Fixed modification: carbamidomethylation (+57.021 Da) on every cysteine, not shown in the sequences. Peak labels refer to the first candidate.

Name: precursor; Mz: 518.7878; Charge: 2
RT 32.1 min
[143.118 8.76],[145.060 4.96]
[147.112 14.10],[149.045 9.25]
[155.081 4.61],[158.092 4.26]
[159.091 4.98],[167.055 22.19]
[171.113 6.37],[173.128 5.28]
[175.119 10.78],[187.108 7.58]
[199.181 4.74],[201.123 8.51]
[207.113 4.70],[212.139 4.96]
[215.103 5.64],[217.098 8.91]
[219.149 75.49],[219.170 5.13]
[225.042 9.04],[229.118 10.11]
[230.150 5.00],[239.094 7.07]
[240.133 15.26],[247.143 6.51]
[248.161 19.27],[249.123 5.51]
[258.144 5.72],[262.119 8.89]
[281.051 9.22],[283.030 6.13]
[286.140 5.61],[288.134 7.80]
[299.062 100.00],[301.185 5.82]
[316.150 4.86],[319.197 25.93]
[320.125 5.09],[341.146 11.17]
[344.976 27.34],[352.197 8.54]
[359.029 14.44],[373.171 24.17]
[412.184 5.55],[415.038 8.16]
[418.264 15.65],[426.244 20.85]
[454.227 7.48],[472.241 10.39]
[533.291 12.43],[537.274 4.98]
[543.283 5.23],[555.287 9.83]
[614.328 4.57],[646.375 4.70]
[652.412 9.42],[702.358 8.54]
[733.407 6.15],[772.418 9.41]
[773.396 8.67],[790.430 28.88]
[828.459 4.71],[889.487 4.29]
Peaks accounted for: y_1+ +K = 147.11, y_2+ +T = 248.16, y_3+ +A = 319.20, y_4+ +V = 418.26, y_5+ +D = 533.29, y_6+ +I = 646.38, y_7+ +S = 733.41, y_8+ +G = 790.43, b_2+ +FV = 247.14, y_2-H2O+ = 230.15, y_3-H2O+ = 301.19, y_5-H2O++ = 258.14, y_8-H2O+ = 772.42, y_8-NH3+ = 773.40, a_2+ = 219.15, DVA internal = 286.14, SID internal = 316.15, GSID internal = 373.17
Best candidate: FVGSIDVATK
Est. probability: 0.99
Precursor error: +1.0 ppm; Explained intensity: 37%; Backbone bonds with an ion: 8 of 9; Source protein: Homoserine dehydrogenase (MMYC01_202756, A0A175WCR3); Protein positions: 291-300; Species: Madurella mycetomatis; Residues the ladder does not order: F1-V2

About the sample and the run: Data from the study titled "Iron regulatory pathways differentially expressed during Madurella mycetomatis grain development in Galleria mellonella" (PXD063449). The analysed material came from Madurella mycetomatis. Sample details: strain: MM55; material: mycelia; treatment: iron limitation; time: 7 days; medium: iron-deplete yeast nitrogen base with glucose and glutamine, pH 6.5; extract: SDS lysate, FASP tryptic digest. Protease used: trypsin. MS instrument: Q Exactive | fragmentation: HCD.